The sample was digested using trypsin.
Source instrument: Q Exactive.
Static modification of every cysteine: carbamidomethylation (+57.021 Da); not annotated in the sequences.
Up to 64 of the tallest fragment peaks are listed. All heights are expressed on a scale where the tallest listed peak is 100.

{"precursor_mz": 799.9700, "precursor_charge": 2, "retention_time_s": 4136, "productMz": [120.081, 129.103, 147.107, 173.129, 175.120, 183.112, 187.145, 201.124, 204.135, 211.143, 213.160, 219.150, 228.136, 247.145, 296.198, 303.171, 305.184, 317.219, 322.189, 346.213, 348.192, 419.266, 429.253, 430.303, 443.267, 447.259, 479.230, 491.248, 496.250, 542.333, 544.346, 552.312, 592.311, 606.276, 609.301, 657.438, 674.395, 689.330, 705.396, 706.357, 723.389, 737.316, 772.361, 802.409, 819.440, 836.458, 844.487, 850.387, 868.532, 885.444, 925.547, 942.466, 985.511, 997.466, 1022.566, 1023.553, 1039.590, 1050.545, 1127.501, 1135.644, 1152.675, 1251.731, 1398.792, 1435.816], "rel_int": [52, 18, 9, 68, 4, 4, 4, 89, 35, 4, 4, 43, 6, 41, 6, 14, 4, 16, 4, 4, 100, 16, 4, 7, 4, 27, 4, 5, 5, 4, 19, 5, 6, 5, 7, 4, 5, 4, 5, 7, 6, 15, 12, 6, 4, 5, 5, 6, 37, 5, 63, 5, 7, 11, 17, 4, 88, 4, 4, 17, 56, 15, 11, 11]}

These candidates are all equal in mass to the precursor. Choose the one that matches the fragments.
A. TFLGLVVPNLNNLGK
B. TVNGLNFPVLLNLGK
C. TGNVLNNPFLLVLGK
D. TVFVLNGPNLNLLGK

Option D, TVFVLNGPNLNLLGK. Compare the matched b and y ions: 2 for A, 6 for B, 2 for C and 14 for D.

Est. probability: 0.99
Interpreted peaks: 204.135 [y2] | 317.219 [y3] | 430.303 [y4] | 544.346 [y5] | 657.438 [y6] | 868.532 [y8] | 925.547 [y9] | 1039.590 [y10] | 1152.675 [y11] | 1251.731 [y12] | 201.124 [b2] | 348.192 [b3] | 447.259 [b4] | 674.395 [b6] | 129.103 [y1-H2O] | 1022.566 [y10-NH3] | 1135.644 [y11-NH3] | 183.112 [b2-H2O] | 429.253 [b4-H2O] | 542.333 [b5-H2O] | 173.129 [a2] | 419.266 [a4] | 213.160 [int(VL)] | 219.150 [int(VF-CO)] | 228.136 [int(LN)] | 247.145 [int(VF)] | 346.213 [int(VFV)] | 552.312 [int(PNLNL)] | 120.081 [F immonium]